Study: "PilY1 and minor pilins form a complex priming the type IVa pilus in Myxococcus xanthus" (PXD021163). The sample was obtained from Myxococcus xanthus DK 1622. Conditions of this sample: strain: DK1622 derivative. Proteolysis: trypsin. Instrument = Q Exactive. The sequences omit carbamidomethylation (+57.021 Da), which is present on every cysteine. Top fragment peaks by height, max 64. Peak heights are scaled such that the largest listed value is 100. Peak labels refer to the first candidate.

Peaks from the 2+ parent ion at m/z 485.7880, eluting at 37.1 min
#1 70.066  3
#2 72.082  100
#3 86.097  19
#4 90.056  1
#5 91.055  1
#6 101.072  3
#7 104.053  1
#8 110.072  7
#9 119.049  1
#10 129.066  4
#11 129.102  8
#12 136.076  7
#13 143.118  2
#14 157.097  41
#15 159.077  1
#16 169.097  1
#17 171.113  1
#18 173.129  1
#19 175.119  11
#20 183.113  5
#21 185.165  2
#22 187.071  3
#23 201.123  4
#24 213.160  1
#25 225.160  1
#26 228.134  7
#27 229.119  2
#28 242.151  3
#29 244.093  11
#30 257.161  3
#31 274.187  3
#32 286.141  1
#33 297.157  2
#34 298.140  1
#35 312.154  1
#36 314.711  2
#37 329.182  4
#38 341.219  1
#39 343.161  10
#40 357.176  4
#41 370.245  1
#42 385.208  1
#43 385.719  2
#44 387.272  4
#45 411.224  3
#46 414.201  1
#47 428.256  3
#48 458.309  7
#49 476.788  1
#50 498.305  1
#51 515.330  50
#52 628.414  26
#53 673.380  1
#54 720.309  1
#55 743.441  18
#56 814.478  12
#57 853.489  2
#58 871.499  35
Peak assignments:
m/z 175.119: y1
m/z 274.187: y2
m/z 387.272: y3
m/z 458.309: y4
m/z 515.330: y5
m/z 628.414: y6
m/z 314.711: y6 2+
m/z 743.441: y7
m/z 814.478: y8
m/z 871.499: y9
m/z 157.097: b2
m/z 228.134: b3
m/z 343.161: b4
m/z 257.161: y2-NH3
m/z 370.245: y3-NH3
m/z 498.305: y5-NH3
m/z 853.489: y9-H2O
m/z 129.102: a2
m/z 476.788: p-H2O 2+
m/z 101.072: internal GA-CO
m/z 129.066: internal GA
m/z 143.118: internal LG-CO
m/z 159.077: internal AD-CO
m/z 171.113: internal LG
m/z 185.165: internal LV-CO
m/z 187.071: internal AD
m/z 201.123: internal DL-CO
m/z 213.160: internal LV
m/z 229.119: internal DL
m/z 242.151: internal LGA
m/z 244.093: internal GAD
m/z 286.141: internal DLG
m/z 341.219: internal GALV
m/z 357.176: internal GADL
m/z 72.082: imm. V
m/z 86.097: imm. L/I
Likeliest peptide: VGADLGALVR 0.99
Mods: none; Chemical formula: C42H75N13O13; Cleavages seen: 9 of 9; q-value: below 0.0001; Source protein: OmpA domain protein (MXAN_5042, Q1D2C6); Protein positions: 221-230; Residues the ladder does not order: none